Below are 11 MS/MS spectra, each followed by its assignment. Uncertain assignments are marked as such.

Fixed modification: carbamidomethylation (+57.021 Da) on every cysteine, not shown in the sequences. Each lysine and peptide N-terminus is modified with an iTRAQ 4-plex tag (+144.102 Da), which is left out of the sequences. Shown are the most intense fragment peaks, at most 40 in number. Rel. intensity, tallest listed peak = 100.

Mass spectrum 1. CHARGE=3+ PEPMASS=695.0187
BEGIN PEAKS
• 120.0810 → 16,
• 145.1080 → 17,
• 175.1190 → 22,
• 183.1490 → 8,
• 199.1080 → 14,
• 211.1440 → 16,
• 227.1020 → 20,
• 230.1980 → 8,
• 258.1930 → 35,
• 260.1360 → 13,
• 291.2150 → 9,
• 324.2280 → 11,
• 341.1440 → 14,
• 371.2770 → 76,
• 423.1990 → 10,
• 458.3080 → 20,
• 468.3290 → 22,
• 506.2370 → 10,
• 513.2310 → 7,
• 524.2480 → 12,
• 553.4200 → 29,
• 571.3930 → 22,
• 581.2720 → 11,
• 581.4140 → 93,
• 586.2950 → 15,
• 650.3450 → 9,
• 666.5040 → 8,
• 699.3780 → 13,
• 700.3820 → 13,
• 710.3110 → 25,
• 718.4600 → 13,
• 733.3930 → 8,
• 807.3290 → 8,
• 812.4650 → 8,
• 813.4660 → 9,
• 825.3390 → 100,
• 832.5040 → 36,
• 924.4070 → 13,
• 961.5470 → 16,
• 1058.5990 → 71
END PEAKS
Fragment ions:
120.0810: imm F
145.1080: whole tag
175.1190: y1+
199.1080: int(TP)
227.1020: int(PE)
260.1360: b1+
341.1440: int(PEN)
423.1990: b2+
458.3080: y4+
506.2370: b3-H2O+
524.2480: b3+
571.3930: y5+
581.2720: b4+
710.3110: b5+
718.4600: y6+
807.3290: b6-H2O+
825.3390: b6+
832.5040: y7+
924.4070: b7+
961.5470: y8+
1058.5990: y9+
Hits:
1) DYTGEDVTPENFLAVLR [99%]
Species: Mus musculus
Measured neutral mass: 2082.034 Da
Order not shown by the fragments: A14-L16

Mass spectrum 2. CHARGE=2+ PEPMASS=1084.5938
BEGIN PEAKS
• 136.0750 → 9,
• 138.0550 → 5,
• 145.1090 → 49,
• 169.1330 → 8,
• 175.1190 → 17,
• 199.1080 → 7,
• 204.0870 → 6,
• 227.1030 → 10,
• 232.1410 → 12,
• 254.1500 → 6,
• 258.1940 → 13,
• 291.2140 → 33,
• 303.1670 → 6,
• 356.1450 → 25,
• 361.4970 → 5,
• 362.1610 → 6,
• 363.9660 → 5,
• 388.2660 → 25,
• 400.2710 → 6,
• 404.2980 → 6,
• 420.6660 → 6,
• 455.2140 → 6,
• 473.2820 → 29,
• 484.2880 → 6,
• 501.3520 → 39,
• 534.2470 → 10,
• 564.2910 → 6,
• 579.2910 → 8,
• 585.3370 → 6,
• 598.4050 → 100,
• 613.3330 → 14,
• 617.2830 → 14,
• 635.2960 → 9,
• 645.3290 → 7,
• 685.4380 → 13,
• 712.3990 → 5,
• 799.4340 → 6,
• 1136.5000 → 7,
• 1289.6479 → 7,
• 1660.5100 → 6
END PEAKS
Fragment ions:
145.1090: whole tag
199.1080: int(PE-CO)
227.1030: int(PE)
258.1940: b1+
291.2140: y1+
356.1450: int(PEE)
404.2980: y2+
455.2140: int(PEEV)
484.2880: b3+
501.3520: y3+
585.3370: a4+
598.4050: y4+
613.3330: b4+
685.4380: y5+
712.3990: b5+
799.4340: b6+
Hits:
1) LPEEVSSGQQGNLSPPLK [99%]
Species: Mus musculus
Measured neutral mass: 2167.173 Da
Order not shown by the fragments: P2-E3, S7-L13

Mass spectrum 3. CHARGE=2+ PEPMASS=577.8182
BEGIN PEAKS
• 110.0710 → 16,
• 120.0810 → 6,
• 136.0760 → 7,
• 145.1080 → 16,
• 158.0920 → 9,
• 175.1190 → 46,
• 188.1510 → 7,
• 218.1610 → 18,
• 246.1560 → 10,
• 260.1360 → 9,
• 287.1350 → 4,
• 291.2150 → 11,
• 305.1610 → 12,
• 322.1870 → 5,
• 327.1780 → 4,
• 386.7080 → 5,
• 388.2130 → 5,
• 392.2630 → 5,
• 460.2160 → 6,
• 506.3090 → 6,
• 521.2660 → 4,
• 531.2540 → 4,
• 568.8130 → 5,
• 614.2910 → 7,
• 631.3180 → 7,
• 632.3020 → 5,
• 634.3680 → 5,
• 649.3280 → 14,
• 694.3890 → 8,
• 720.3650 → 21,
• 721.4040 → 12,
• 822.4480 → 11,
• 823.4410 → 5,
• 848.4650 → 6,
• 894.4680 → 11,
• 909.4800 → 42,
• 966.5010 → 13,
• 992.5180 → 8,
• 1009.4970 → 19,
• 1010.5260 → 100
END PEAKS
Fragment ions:
120.0810: imm F
145.1080: whole tag
158.0920: y1-NH3+
175.1190: y1+
218.1610: a1+
246.1560: b1+
287.1350: int(SQA)
305.1610: y2-NH3+
322.1870: y2+
506.3090: y4+
521.2660: b4+
568.8130: p-H2O++
631.3180: b5-H2O+
632.3020: b5-NH3+
634.3680: y5+
649.3280: b5+
720.3650: b6+
721.4040: y6+
822.4480: y7+
909.4800: y8+
Hits:
1) TSTSQAIFR [99%]
Species: Mus musculus
Measured neutral mass: 1153.622 Da
Order not shown by the fragments: none

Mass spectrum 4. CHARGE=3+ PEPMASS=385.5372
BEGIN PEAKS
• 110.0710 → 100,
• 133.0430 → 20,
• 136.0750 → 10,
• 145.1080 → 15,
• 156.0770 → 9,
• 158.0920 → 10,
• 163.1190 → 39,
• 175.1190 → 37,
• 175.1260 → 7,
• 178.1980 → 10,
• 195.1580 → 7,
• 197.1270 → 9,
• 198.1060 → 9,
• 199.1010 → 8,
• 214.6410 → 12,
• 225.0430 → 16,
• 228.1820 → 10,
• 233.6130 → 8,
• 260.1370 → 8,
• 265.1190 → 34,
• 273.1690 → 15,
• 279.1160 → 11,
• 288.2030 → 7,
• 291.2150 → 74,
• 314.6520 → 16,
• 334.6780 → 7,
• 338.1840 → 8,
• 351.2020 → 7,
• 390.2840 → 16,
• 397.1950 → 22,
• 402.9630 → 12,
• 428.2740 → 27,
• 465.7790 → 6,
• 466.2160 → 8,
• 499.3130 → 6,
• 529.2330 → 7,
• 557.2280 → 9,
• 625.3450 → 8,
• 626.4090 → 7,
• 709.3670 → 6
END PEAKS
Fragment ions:
110.0710: imm H
133.0430: imm C(cam)
145.1080: whole tag
199.1010: b2++
214.6410: y2++
260.1370: b1+
279.1160: b3++
291.2150: y1+
397.1950: b2+
428.2740: y2+
499.3130: y3+
529.2330: a3+
557.2280: b3+
Hits:
1) DHCVAHK [99%]
Species: Mus musculus
Measured neutral mass: 1153.590 Da
Order not shown by the fragments: none

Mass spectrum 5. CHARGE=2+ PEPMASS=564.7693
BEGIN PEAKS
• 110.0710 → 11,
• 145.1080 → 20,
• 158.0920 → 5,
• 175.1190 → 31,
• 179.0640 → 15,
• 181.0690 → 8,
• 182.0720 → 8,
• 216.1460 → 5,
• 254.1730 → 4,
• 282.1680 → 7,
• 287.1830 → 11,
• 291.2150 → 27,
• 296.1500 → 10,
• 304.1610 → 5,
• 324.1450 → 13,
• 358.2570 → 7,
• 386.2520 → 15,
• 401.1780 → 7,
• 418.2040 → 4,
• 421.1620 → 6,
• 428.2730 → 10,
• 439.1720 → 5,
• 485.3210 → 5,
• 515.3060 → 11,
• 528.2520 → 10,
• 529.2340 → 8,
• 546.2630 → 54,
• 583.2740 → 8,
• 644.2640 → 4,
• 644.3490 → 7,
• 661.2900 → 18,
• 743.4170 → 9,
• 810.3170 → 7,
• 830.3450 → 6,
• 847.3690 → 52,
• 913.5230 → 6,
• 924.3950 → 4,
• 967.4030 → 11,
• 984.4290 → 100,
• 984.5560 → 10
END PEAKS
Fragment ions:
110.0710: imm H
145.1080: whole tag
158.0920: y1-NH3+
175.1190: y1+
254.1730: a1+
282.1680: b1+
304.1610: y2+
401.1780: y3-NH3+
418.2040: y3+
528.2520: y4-H2O+
529.2340: y4-NH3+
546.2630: y4+
583.2740: b3+
644.2640: y5-NH3+
661.2900: y5+
830.3450: y6-NH3+
847.3690: y6+
Hits:
1) HWDQNER [99%]
Species: Mus musculus
Measured neutral mass: 1127.524 Da
Order not shown by the fragments: none

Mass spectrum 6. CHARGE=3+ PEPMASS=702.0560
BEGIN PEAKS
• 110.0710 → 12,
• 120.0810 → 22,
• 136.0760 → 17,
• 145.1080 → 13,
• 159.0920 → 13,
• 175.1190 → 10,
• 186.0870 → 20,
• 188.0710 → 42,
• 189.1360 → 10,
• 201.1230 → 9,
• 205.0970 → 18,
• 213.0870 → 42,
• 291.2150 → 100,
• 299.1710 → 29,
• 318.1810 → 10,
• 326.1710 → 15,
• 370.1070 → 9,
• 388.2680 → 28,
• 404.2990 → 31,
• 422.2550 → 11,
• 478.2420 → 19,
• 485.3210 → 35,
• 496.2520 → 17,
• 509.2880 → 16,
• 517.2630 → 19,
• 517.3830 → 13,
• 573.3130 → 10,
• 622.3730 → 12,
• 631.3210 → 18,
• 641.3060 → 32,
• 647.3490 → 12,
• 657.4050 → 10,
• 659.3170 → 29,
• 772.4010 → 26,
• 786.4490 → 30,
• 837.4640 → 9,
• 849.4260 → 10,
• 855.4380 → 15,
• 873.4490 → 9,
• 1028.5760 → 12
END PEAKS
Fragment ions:
120.0810: imm F
145.1080: whole tag
291.2150: y1+
388.2680: y2+
485.3210: y3+
573.3130: b4+
849.4260: b6+
Hits:
1) SPPFFESLTLDLQPPK [90%]
Species: Mus musculus
Measured neutral mass: 2103.146 Da
Order not shown by the fragments: S1-F4, F5-E6, S7-Q13

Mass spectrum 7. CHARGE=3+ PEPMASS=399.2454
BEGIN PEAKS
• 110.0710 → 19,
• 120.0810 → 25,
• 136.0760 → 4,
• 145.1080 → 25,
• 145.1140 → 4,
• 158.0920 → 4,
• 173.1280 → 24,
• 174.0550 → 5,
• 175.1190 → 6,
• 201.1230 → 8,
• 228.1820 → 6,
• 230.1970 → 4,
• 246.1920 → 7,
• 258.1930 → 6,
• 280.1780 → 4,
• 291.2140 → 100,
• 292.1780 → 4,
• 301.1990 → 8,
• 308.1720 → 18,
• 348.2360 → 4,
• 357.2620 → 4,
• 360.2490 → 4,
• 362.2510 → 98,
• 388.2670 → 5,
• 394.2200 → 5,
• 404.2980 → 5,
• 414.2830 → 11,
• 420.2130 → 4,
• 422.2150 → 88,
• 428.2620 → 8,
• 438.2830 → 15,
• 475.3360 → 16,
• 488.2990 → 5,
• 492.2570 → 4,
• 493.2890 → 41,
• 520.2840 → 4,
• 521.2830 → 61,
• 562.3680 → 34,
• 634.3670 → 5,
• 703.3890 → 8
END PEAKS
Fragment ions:
136.0760: imm Y
145.1080: whole tag
173.1280: int(LS-CO)
201.1230: int(LS)
280.1780: a1+
291.2140: y1+
308.1720: b1+
362.2510: y2+
394.2200: a2+
422.2150: b2+
475.3360: y3+
493.2890: a3+
521.2830: b3+
562.3680: y4+
634.3670: b4+
703.3890: b5-H2O+
Hits:
1) YNVLSLAK [99%]
Species: Mus musculus
Measured neutral mass: 1194.714 Da
Order not shown by the fragments: none

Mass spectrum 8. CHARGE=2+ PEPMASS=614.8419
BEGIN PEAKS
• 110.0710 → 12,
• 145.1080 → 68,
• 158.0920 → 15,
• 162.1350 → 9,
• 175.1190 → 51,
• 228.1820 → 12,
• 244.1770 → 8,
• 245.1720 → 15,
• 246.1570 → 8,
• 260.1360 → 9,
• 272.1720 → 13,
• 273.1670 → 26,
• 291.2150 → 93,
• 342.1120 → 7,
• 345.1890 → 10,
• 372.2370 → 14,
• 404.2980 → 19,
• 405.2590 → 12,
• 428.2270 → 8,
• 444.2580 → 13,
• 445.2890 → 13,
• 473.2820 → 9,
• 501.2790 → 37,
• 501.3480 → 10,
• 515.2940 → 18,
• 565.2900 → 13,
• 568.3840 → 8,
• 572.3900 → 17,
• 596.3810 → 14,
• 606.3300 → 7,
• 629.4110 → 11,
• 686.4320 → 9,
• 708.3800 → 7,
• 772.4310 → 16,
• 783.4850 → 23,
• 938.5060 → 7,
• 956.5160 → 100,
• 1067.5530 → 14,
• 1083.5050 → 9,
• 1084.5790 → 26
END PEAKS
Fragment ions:
145.1080: whole tag
158.0920: y1-NH3+
175.1190: y1+
245.1720: a1+
273.1670: b1+
606.3300: p-NH3++
772.4310: y7+
938.5060: y9-H2O+
956.5160: y9+
Hits:
1) QPSPSQLATR [90%]
Species: Mus musculus
Measured neutral mass: 1227.669 Da
Order not shown by the fragments: P2-S3, P4-T9

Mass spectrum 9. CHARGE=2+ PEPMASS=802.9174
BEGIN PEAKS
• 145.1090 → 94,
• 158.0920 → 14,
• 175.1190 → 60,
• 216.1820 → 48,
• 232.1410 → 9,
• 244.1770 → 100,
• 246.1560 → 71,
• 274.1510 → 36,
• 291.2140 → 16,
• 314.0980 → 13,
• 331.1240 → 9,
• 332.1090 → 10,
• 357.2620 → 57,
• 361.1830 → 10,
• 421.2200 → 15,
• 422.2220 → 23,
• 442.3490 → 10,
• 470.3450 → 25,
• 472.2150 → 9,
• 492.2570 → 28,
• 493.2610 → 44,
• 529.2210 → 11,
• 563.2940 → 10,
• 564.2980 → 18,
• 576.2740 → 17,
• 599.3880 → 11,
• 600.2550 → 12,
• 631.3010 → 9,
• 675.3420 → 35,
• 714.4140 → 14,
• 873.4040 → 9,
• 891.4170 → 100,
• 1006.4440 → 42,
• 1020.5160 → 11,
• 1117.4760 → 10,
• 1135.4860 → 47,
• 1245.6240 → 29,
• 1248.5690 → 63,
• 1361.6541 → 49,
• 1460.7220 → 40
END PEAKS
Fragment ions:
145.1090: whole tag
158.0920: y1-NH3+
175.1190: y1+
216.1820: a1+
244.1770: b1+
246.1560: y2+
314.0980: int(EDS-H2O)
331.1240: int(SNE)
332.1090: int(EDS)
357.2620: b2+
442.3490: a3+
470.3450: b3+
472.2150: y4-NH3+
576.2740: y5+
599.3880: b4+
675.3420: y6+
714.4140: b5+
873.4040: y8-H2O+
891.4170: y8+
1006.4440: y9+
1117.4760: y10-H2O+
1135.4860: y10+
1248.5690: y11+
1361.6541: y12+
Hits:
1) VILEDSEVSNEAR [99%]
Species: Mus musculus
Measured neutral mass: 1603.820 Da
Order not shown by the fragments: S6-E7, S9-E11

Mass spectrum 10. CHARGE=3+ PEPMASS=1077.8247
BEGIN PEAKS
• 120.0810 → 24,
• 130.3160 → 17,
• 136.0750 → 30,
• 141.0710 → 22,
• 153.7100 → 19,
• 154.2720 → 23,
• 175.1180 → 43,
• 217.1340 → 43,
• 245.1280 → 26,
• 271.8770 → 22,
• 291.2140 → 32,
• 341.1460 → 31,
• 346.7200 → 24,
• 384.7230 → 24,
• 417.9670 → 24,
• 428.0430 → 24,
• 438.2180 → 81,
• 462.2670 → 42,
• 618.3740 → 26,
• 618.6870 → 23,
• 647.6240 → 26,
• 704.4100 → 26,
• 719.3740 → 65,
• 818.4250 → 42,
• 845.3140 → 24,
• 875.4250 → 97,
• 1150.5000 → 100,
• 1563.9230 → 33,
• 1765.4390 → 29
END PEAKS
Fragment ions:
120.0810: imm F
136.0750: imm Y
175.1180: y1+
245.1280: y2-NH3+
341.1460: int(PQD)
438.2180: b7++
462.2670: y4+
875.4250: b7+
1150.5000: y10+
Hits:
1) GHGFGFQPFYVSCIPQDPCNMADLSSR [60%]
2) another sequence or form [40%]
Measured neutral mass: 3230.452 Da

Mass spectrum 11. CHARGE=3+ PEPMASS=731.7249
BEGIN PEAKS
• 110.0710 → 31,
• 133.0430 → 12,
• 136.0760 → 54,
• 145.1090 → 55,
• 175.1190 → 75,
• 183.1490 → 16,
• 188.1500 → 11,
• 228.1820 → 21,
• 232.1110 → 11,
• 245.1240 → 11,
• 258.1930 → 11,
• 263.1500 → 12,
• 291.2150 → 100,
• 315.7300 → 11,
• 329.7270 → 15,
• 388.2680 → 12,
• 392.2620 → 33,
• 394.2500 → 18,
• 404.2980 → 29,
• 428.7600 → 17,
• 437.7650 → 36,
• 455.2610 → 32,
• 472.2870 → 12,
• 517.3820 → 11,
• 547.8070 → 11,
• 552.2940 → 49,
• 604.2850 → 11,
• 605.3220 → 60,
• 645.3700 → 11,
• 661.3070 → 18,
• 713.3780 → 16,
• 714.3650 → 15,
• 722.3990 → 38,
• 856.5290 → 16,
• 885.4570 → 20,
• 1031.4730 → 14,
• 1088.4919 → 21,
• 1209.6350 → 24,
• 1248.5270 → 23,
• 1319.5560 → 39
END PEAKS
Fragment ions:
133.0430: imm C(cam)
136.0760: imm Y
145.1090: whole tag
291.2150: y1+
329.7270: b3++
392.2620: y2+
394.2500: b4++
428.7600: b5-H2O++
437.7650: b5++
547.8070: b7++
552.2940: y3+
605.3220: b8++
722.3990: y5+
885.4570: y6+
1209.6350: b8+
Hits:
1) KIQESYGDVYGICTK [99%]
Species: Mus musculus
Measured neutral mass: 2192.153 Da
Order not shown by the fragments: K1-Q3, Y6-G7, G11-I12

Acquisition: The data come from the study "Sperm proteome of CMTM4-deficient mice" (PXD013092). The sample analysed here came from Mus musculus. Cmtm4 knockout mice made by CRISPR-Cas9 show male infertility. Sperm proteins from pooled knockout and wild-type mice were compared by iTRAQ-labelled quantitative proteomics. Experimental condition: material: sperm; itraq mix: Cmtm4 knockout and wild type. Protein digestion was performed with trypsin. Acquisition was done on Q Exactive.